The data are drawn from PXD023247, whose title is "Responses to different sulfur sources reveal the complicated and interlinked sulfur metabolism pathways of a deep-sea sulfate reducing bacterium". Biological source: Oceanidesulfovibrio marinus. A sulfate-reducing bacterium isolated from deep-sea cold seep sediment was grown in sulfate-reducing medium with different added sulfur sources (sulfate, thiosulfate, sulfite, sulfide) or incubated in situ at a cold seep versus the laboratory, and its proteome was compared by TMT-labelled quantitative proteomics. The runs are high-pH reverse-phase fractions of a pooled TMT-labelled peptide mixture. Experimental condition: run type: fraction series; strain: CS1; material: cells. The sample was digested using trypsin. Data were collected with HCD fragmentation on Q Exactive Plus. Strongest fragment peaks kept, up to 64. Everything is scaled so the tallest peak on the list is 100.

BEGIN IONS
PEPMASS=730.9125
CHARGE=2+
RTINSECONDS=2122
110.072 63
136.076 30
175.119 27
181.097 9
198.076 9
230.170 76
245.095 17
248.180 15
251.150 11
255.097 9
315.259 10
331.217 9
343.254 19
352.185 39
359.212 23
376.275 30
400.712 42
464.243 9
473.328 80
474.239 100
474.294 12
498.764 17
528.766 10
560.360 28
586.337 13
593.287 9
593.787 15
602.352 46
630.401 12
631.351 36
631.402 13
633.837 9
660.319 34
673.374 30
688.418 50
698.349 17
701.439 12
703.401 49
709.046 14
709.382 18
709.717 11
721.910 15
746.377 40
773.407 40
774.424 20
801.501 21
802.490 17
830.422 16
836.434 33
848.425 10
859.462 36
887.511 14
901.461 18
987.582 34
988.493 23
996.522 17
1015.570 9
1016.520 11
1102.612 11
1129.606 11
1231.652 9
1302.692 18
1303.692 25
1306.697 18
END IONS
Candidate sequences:
1. [+229.1629]-EDWLGASPK[+229.1629] (confidence 0.99)
Mods: a TMT 6/10/11-plex tag on the N-terminus and a TMT 6/10/11-plex tag on K9
Formula: C61[13C]8H107N13[15N]2O19
Calculated monoisotopic mass: 1459.8077 Da
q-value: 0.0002
Order taken from the database: none
Ions assigned: {"474.239": "b2+", "473.328": "y2+", "230.170": "tag ion", "688.418": "y5+", "773.407": "b4+", "660.319": "b3+", "987.582": "y7+", "376.275": "y1+", "560.360": "y3+", "359.212": "b1+", "988.493": "b7+", "801.501": "y6+", "901.461": "b6+", "830.422": "b5+", "721.910": "precursor-H2O++", "631.402": "y4+", "1102.612": "y8+", "331.217": "a1+"}